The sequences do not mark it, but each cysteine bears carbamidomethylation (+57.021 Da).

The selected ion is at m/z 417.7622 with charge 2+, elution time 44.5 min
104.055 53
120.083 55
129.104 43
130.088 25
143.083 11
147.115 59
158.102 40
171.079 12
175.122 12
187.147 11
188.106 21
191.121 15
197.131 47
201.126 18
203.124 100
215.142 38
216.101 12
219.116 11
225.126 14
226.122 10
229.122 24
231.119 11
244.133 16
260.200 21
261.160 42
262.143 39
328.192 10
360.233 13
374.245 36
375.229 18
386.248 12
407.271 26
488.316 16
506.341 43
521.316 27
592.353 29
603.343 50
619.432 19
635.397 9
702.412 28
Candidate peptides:
1. NTIVFIK (99%)
Modifications: none; Chemical formula: C40H67N9O10; Precursor error: +10.5 ppm; Explained intensity: 31%; Neutral mass: 833.510 Da; Residues the ladder does not order: N1-T2
Peak labels: [(120.083, "imm(F)"), (129.104, "y1-18"), (130.088, "y1-17"), (147.115, "y1"), (188.106, "a2"), (216.101, "b2"), (260.200, "y2"), (360.233, "int. IVF"), (407.271, "y3"), (506.341, "y4"), (619.432, "y5")]
Probable co-eluting peptide: MVDLLDK [z=2] - b2 231.119, y2 262.143, y3 375.229, y4 488.316, y5 603.343, y6 702.412

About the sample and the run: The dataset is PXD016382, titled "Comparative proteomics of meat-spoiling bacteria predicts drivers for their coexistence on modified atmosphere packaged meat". Sample conditions: material: bacterial cells; medium: meat simulation medium; time: exponential growth phase. Proteins were cut into peptides with trypsin. The instrument in this experiment was Q Exactive HF-X; ions were fragmented by HCD.